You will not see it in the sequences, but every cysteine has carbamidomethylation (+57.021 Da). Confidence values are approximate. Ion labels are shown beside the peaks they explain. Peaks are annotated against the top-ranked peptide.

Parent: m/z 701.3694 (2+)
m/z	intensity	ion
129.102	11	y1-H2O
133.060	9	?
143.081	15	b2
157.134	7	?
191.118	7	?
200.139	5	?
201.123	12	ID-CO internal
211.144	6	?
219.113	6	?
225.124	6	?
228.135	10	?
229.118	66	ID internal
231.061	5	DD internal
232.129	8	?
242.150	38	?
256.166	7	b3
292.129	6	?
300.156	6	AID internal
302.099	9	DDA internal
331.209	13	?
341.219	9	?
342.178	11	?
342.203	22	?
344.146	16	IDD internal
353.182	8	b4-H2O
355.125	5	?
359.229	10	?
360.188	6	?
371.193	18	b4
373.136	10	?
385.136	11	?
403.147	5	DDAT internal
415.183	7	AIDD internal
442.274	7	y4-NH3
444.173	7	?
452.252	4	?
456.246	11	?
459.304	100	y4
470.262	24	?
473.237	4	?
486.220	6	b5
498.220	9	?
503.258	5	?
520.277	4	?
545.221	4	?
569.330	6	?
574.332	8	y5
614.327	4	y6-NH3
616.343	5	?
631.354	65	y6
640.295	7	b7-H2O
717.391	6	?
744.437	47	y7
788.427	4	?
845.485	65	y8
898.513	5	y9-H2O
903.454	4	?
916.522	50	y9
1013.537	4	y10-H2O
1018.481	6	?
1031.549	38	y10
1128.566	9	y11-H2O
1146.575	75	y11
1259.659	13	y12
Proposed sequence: AAIDDATIGDVRGK - confident
Cleavages seen: 9 of 13; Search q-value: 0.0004; Termini: one end was not made by the enzyme

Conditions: Derived from Caenorhabditis elegans. The sample: strain: syp-4::ha(ie29); gfp::cosa-1(meIs8); genotype: HA-tagged SYP-4, GFP-tagged COSA-1; material: meiotic nuclei from germline; time: young adult (48 hours after L1); medium: peptone-enriched nematode growth medium with E. coli OP50; treatment: bait: anti-HA antibody (SYP-4::HA); extract: anti-HA immunoprecipitation, in-gel digestion. Digestion of the proteins employed chymotrypsin.